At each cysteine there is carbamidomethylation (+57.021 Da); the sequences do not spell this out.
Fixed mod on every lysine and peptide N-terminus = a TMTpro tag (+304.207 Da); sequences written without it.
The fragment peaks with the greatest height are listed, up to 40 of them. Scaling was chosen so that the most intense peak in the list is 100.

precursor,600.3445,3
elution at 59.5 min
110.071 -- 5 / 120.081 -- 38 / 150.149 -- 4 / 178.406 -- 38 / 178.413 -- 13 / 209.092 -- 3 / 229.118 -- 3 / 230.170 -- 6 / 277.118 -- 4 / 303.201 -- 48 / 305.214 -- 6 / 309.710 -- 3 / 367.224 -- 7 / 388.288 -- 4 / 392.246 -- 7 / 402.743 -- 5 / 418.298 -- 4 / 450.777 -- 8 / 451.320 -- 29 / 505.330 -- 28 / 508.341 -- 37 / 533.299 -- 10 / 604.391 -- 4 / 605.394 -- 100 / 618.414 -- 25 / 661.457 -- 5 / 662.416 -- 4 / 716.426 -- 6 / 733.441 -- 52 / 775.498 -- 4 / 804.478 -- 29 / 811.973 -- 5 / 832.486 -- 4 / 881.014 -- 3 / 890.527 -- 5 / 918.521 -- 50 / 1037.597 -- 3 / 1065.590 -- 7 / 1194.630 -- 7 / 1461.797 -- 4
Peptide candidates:
  SLLDANFEPGK (prob. 0.99)
Mods: only the fixed ones; Chemical formula: C69[13C]14H133N15[15N]4O24; Calculated mass: 1798.0122 Da; Intensity explained: 78%; Bonds covered: 10 of 10; Measured neutral mass: 1798.012 Da; Order not fixed by the main ion series: none
Interpreted peaks:
m/z 605.394: y3
m/z 733.441: b4
m/z 918.521: b6
m/z 303.201: y3++
m/z 120.081: immonium F
m/z 508.341: y2
m/z 451.320: y1
m/z 804.478: b5
m/z 505.330: b2
m/z 618.414: b3
m/z 392.246: b1
m/z 1194.630: b8
m/z 1065.590: b7
m/z 716.426: y4-H2O
m/z 305.214: intact tag
m/z 890.527: a6
m/z 277.118: int(FE)
m/z 1037.597: a7
m/z 229.118: int(LD)

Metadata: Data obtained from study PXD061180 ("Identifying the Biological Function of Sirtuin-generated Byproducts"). Taxonomy: Homo sapiens. Recorded for this sample: strain: HCT116; material: cell lysate; extract: soluble fraction after 48-58 °C heat gradient; multiplexed treatments: water control, O-acetyl-ADP-ribose, ADP-ribose, nicotinamide, NAD, AMP (1 mM each). Peptides were generated by digestion with trypsin. Fragmentation: HCD; instrument: Orbitrap Fusion Lumos.